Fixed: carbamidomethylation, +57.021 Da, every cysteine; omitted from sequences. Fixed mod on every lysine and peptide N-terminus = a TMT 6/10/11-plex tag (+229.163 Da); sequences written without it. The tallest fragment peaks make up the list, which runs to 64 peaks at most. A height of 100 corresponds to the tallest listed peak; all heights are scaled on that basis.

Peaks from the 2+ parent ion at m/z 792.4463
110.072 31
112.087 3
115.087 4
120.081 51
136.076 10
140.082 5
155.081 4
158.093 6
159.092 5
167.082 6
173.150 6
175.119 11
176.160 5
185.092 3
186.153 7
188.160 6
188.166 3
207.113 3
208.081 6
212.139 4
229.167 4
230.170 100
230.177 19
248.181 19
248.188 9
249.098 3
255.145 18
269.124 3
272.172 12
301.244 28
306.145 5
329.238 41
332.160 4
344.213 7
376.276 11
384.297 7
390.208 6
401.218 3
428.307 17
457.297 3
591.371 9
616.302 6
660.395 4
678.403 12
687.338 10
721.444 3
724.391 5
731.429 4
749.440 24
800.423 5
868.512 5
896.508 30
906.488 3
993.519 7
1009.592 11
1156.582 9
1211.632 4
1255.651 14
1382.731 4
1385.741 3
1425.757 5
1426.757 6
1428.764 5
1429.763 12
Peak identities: 175.12 = y1, 272.17 = y2, 906.49 = y8, 993.52 = y9, 1156.58 = y10, 1255.65 = y11, 329.24 = b1, 428.31 = b2, 591.37 = b3, 678.40 = b4, 749.44 = b5, 896.51 = b6, 1009.59 = b7, 158.09 = y1-NH3, 255.15 = y2-NH3, 660.40 = b4-H2O, 731.43 = b5-H2O, 301.24 = a1, 721.44 = a5, 868.51 = a6, 306.15 = internal SAF, 112.09 = R-NH3 immonium, 120.08 = F immonium, 136.08 = Y immonium, 230.17 = whole tag
Possible identities:
#1 VVYSAFLMATPR (confidence 99%)
Mods: only the fixed ones
Molecular formula: C71[13C]4H119N16[15N]O18S
Monoisotopic mass: 1582.8744 Da
Error: +2.3 ppm
Bond coverage: 9 of 11
Source protein: 116 kDa U5 small nuclear ribonucleoprotein component (EFTUD2, Q15029)
Residues: 815-826
Measured neutral mass: 1582.878 Da

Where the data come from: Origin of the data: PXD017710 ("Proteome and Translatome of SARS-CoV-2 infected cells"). Origin (species): Homo sapiens. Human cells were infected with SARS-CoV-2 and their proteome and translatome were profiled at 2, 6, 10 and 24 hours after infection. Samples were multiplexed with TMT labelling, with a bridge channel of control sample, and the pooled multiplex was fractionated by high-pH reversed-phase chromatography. Sample conditions: run type: fraction series; material: cells; fraction: 8. Enzymatic digestion was performed using trypsin. Instrument: Q Exactive HF (fragmentation by HCD).